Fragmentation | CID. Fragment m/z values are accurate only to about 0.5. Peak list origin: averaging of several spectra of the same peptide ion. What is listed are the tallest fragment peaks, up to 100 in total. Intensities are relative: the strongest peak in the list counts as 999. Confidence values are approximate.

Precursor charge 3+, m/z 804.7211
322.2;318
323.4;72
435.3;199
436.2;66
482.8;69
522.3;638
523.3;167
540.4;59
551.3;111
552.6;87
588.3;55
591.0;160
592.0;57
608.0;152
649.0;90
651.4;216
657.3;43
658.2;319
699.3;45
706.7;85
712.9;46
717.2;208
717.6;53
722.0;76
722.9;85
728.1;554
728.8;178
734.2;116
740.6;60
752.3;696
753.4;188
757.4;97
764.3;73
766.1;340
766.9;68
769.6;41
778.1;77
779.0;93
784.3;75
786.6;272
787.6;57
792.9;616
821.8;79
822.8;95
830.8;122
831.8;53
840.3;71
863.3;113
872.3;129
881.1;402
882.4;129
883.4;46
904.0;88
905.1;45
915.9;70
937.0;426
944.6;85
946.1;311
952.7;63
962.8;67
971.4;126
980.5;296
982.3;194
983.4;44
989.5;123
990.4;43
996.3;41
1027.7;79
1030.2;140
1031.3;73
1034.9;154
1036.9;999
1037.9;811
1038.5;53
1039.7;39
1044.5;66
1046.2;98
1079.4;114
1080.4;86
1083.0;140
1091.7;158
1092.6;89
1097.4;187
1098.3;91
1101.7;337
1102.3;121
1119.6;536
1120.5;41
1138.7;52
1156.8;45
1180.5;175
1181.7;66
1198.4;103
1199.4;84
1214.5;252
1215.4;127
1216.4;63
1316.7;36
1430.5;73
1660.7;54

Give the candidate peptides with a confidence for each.
#1 VIIM(ox)DEPTDALTDTETESLFR	very strong

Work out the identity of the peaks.
322.2,y2
435.3,y3
436.2,y3 isotope
522.3,y4
523.3,y4 isotope
551.3,b10++
588.3,b5
608.0,b11++
651.4,y5
658.2,b12++
699.3,b6-H2O
706.7,b13-H2O++
717.2,b6
734.2,y6-H2O
752.3,y6
753.4,y6 isotope
757.4,b14-H2O++
766.1,b14++
821.8,b15-H2O++
830.8,b15++
863.3,y7-H2O
872.3,b16-H2O++
881.1,y7 or b16++
904.0,y16-H2O++
937.0,b17-H2O++
946.1,b17++
980.5,b18-H2O++
982.3,y8
983.4,y8 isotope
989.5,b18++
1030.2,b9
1031.3,b9 isotope
1034.9,y18-H2O++
1036.9,b19-H2O++
1046.2,b19++
1079.4,y9-H2O
1080.4,y9-H2O isotope
1097.4,y9
1098.3,y9 isotope
1119.6,b20++
1180.5,y10-H2O
1181.7,y10-H2O isotope
1198.4,y10
1199.4,y10 isotope
1214.5,b11
1215.4,b11 isotope
1430.5,b13
1660.7,b15

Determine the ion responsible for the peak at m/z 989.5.
m/z 989.5 is labelled b18++, which refers to the first 18 residues (VIIMDEPTDALTDTETES), charge 2+.

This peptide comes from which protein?
Ribose import ATP-binding protein RbsA (rbsA, P04983), residues 162 to 182.

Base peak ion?
mz=1036.9; ion=b19-H2O++; description=the first 19 residues (VIIMDEPTDALTDTETESL), charge 2+ after loss of water